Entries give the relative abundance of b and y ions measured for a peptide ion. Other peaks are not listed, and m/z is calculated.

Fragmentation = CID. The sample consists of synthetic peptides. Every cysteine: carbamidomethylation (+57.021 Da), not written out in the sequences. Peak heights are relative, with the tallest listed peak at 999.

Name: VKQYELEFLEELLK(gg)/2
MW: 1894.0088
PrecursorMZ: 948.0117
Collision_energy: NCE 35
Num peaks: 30
356.229 90 b3
374.240 460 y2
487.324 230 y3
519.293 90 b4
575.811 10 b9²⁺
616.366 210 y4
640.332 30 b10²⁺
648.335 120 b5
688.869 30 y10²⁺
704.853 60 b11²⁺
745.409 549 y5
761.419 420 b6
770.401 20 y11²⁺
817.937 50 b13²⁺
834.430 80 y12²⁺
858.493 430 y6
890.462 919 b7
898.477 60 y13²⁺
1005.562 509 y7
1037.530 410 b8
1134.604 340 y8
1150.614 509 b9
1247.688 320 y9
1279.657 440 b10
1376.731 120 y10
1408.699 390 b11
1521.784 619 b12
1539.794 120 y11
1634.868 999 b13
1667.853 110 y12

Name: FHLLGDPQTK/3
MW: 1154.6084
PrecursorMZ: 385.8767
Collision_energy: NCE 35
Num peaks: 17
237.140 490 y4²⁺
248.160 20 y2
256.155 10 b4²⁺
285.135 40 b2
294.653 60 y5²⁺
323.164 30 y6²⁺
342.179 999 b6²⁺
376.219 30 y3
398.219 30 b3
454.735 50 b8²⁺
473.272 609 y4
505.259 30 b9²⁺
511.303 100 b4
568.324 50 b5
588.299 20 y5
645.320 40 y6
683.351 200 b6

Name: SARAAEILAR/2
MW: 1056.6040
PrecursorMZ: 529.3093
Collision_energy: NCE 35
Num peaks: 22
159.076 30 b2
175.119 300 y1
229.130 140 b5²⁺
246.156 90 y2
301.187 30 y5²⁺
315.178 320 b3
350.193 60 b7²⁺
359.240 160 y3
386.215 80 b4
406.735 50 b8²⁺
442.253 320 b9²⁺
450.275 140 y8²⁺
457.252 110 b5
472.324 999 y4
485.793 110 y9²⁺
586.294 819 b6
601.367 230 y5
672.404 569 y6
699.378 480 b7
743.441 889 y7
812.462 559 b8
883.500 699 b9

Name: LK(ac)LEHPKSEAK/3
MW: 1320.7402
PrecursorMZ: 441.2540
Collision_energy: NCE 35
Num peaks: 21
147.113 30 y1
199.144 20 b3²⁺
218.150 290 y2
284.197 310 b2
330.190 320 y6²⁺
332.195 60 b5²⁺
380.721 10 b6²⁺
397.281 60 b3
398.719 210 y7²⁺
434.225 40 y4
463.241 110 y8²⁺
488.285 10 b8²⁺
519.783 999 y9²⁺
526.324 40 b4
552.806 470 b9²⁺
562.320 20 y5
588.325 100 b10²⁺
604.835 470 y10²⁺
659.372 110 y6
663.382 180 b5
796.431 20 y7

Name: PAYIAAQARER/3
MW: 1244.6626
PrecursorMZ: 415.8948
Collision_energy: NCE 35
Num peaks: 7
169.097 60 b2
332.160 40 b3
365.701 20 y6²⁺
401.220 110 y7²⁺
457.762 130 y8²⁺
539.294 999 y9²⁺
574.812 300 y10²⁺

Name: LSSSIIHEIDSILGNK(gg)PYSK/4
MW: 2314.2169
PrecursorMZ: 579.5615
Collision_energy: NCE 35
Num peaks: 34
201.123 40 b2
368.703 10 y5²⁺
397.208 10 y3
425.725 20 y6²⁺
454.235 50 y7²⁺
488.271 10 b5
490.774 10 b9²⁺
494.261 100 y4
510.777 70 y8²⁺
548.288 20 b10²⁺
567.319 30 y9²⁺
572.297 20 y14³⁺
591.804 10 b11²⁺
607.995 10 b16³⁺
609.992 90 y15³⁺
610.835 30 y10²⁺
640.346 10 b17³⁺
648.346 40 b12²⁺
668.349 40 y11²⁺
676.697 90 y17³⁺
694.700 10 b18³⁺
704.888 10 b13²⁺
705.708 999 y18³⁺
723.711 50 b19³⁺
724.891 30 y12²⁺
733.398 10 b14²⁺
734.718 559 y19³⁺
738.414 130 b7
789.412 20 y13²⁺
790.420 20 b15²⁺
850.442 20 y6
907.463 60 y7
914.484 20 y15²⁺
1020.547 10 y8

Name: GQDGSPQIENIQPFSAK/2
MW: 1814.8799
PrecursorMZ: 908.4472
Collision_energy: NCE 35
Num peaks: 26
305.182 60 y3
445.168 100 b5
452.250 30 y4
549.303 999 y5
670.279 40 b7
677.362 290 y6
686.367 509 y12²⁺
729.883 20 y13²⁺
758.394 100 y14²⁺
783.363 110 b8
790.446 80 y7
815.907 200 y15²⁺
879.936 30 y16²⁺
1026.449 30 b10
1033.531 410 y9
1139.533 180 b11
1146.615 240 y10
1267.591 460 b12
1274.674 40 y11
1371.727 859 y12
1458.759 30 y13
1511.713 40 b14
1515.780 20 y14
1598.745 30 b15
1630.807 40 y15
1669.782 50 b16